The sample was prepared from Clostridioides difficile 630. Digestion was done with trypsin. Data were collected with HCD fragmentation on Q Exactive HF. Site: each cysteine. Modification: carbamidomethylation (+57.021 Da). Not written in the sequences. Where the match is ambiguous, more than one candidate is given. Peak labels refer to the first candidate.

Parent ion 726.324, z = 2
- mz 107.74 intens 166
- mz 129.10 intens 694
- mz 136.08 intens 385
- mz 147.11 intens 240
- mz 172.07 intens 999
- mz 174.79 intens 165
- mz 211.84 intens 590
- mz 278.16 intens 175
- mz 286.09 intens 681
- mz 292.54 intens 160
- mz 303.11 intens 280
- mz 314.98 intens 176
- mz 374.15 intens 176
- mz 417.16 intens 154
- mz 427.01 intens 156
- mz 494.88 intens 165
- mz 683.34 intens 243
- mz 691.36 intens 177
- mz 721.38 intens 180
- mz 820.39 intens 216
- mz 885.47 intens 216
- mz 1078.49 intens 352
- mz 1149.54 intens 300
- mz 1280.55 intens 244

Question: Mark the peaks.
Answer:
* 147.11 = y1 +K
* 691.36 = y6
* 820.39 = y7 +E
* 1078.49 = y9 +EE
* 1149.54 = y10 +A
* 1280.55 = y11 +M
* 172.07 = b1 +(carb)-Q
* 303.11 = b2 +M
* 374.15 = b3 +A
* 129.10 = y1-H2O
* 286.09 = b2-NH3

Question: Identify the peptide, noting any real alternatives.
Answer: (carb)-QMAEEETDEAKK [very likely, 85%]; else something unlisted [long shot, 15%]

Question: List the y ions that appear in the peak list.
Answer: y1, y6, y7, y9, y10 and y11.

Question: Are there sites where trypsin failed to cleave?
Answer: The enzyme failed to cut after K11, giving a count of 1.

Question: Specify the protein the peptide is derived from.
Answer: Trans-4-hydroxy-L-proline dehydratase (pflD, A0A031WDE4), residues 224 to 235 (shared; other genes: 3).

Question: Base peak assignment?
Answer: m/z 172.07, ion b1, the first residue (Q), charge 1+.